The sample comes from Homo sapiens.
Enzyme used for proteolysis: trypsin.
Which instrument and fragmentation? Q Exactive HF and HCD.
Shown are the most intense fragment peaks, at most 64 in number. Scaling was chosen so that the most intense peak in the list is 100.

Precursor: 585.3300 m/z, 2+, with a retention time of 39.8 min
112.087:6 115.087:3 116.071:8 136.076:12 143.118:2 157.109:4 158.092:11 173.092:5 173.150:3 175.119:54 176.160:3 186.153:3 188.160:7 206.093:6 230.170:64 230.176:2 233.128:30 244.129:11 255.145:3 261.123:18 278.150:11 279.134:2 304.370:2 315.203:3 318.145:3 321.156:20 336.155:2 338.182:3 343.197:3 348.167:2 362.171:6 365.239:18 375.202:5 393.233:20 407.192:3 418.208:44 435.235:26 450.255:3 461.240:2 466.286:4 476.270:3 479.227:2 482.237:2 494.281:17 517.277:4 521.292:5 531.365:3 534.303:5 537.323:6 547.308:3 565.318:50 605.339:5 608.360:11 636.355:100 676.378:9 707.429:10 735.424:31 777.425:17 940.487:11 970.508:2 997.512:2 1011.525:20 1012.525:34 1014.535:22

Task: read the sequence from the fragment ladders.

The precursor's neutral mass is 1168.645 Da, given m/z 585.3300 and charge 2+.

From a start of water plus a proton (19.018), the y ions read from the C-terminal end:
y1 175.119: +156.101 = R
y2 338.182: +163.063 = Y
y3 435.235: +97.053 = P
y4 534.303: +99.068 = V
y5 605.339: +71.036 = A
y6 676.378: +71.039 = A
y7 777.425: +101.047 = T
How far from the last y ion to MH+? 392.23 = Y with the terminal +229.16

b series (read from the N-terminus; start 1.007, a proton):
b1 393.233: +392.226 = Y with the terminal +229.16
b2 494.281: +101.048 = T
b3 565.318: +71.037 = A
b4 636.355: +71.037 = A
b5 735.424: +99.069 = V
Delta mass, final b ion to full peptide (MH+ minus water): 416.22 = a gap that this step does not resolve

The peptide assignment is [+229.1629]-YTAAVPYR, for which the calculated mass is 1168.644 Da.

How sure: secure, 99%
Peak assignments: 636.36 [b(4)], 230.17 [cleaved tag], 175.12 [y(1)], 565.32 [b(3)], 418.21 [y(3)-NH3], 735.42 [b(5)], 233.13 [internal PY-CO], 435.24 [y(3)], 321.16 [y(2)-NH3], 393.23 [b(1)], 261.12 [internal PY], 365.24 [a(1)], 494.28 [b(2)], 777.43 [y(7)], 136.08 [imm. Y], 158.09 [y(1)-NH3], 608.36 [a(4)], 244.13 [internal TAA], 707.43 [a(5)], 676.38 [y(6)], 537.32 [a(3)], 112.09 [imm. R-NH3], 605.34 [y(5)], 173.09 [internal TA], 534.30 [y(4)], 517.28 [y(4)-NH3], 157.11 [y(1)-H2O], 466.29 [a(2)], 343.20 [internal TAAV], 547.31 [b(3)-H2O], 476.27 [b(2)-H2O], 338.18 [y(2)]